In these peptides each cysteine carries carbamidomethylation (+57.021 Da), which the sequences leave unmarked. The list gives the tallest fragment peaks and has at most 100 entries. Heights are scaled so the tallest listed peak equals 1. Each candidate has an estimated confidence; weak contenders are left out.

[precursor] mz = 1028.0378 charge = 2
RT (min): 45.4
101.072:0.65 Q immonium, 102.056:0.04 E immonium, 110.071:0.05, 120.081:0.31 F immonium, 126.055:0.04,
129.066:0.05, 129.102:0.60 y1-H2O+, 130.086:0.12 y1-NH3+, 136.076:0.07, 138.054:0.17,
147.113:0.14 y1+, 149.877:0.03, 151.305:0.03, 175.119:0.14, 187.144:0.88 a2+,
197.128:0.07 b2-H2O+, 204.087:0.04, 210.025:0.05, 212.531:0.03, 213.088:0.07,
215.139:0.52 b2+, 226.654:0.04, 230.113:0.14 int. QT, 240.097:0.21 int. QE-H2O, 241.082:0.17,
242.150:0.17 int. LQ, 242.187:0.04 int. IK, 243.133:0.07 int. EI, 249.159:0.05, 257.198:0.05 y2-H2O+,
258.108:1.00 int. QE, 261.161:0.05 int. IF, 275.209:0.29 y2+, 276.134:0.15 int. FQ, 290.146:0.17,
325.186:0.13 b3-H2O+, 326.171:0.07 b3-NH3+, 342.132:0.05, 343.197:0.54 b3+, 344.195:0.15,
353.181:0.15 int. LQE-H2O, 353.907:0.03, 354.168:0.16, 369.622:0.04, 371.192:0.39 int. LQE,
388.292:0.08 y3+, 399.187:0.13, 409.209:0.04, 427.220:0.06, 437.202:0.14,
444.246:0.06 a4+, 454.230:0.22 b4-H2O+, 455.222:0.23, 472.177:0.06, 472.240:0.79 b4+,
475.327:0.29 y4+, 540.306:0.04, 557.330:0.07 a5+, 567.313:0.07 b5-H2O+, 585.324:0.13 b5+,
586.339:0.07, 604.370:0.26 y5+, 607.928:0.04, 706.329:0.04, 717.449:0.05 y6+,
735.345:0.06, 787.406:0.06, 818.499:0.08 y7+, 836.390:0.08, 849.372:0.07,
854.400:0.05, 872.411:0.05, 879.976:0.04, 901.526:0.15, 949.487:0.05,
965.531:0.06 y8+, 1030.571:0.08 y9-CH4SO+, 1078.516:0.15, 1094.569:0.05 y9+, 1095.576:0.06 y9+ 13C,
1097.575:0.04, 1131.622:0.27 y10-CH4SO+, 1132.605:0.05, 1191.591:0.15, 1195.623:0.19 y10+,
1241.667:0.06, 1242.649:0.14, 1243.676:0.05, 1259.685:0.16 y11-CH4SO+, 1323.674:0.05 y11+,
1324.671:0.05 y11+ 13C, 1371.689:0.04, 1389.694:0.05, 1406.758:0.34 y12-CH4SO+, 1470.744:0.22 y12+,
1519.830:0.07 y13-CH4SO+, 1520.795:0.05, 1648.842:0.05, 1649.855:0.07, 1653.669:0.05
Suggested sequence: TLQEIFQTEM[+15.9949]TIESIKK
Certainty: 99%
Other contenders: none
PTMs: oxidation on M10; Formula: C90H151N21O31S; Precursor mass error: +0.2 ppm; Explained intensity: 72%; Cleavages seen: 15 of 16

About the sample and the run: Origin (species): Homo sapiens. Digestion protease: trypsin. The data were collected using HCD fragmentation.